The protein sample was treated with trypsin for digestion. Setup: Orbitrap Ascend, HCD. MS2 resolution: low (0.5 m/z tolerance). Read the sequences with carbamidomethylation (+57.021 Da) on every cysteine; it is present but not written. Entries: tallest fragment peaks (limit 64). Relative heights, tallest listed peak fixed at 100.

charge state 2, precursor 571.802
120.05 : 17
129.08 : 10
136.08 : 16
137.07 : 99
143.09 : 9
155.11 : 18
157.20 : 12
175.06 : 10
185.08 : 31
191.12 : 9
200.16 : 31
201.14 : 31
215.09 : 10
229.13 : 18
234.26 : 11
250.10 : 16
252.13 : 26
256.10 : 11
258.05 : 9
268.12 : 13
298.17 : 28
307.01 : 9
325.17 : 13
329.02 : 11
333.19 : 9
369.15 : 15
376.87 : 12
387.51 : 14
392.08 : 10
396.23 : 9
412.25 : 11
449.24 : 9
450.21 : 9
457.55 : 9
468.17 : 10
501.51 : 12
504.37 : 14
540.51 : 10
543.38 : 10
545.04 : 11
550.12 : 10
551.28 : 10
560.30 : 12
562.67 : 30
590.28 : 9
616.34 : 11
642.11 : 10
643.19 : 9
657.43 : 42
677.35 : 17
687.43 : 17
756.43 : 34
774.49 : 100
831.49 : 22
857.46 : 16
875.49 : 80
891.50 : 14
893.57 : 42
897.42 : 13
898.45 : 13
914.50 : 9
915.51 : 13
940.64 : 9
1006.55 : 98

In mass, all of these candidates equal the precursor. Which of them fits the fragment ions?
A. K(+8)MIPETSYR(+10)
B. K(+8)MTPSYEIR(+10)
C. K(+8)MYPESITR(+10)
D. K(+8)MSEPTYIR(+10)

B
Matching the b and y ions to the spectrum gives 5 for A, 10 for B, 7 for C and 6 for D.

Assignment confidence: confident, 99%
Fragment matches: Y immonium (136.08) | y1 (185.08) | b2-H2O (250.10) | b2 (268.12) | y2 (298.17) | b3 (369.15) | b4-NH3 (449.24) | precursor-H2O^2+ (562.67) | y4 (590.28) | y5 (677.35) | y6 (774.49) | y7-H2O (857.46) | y7 (875.49) | y8 (1006.55)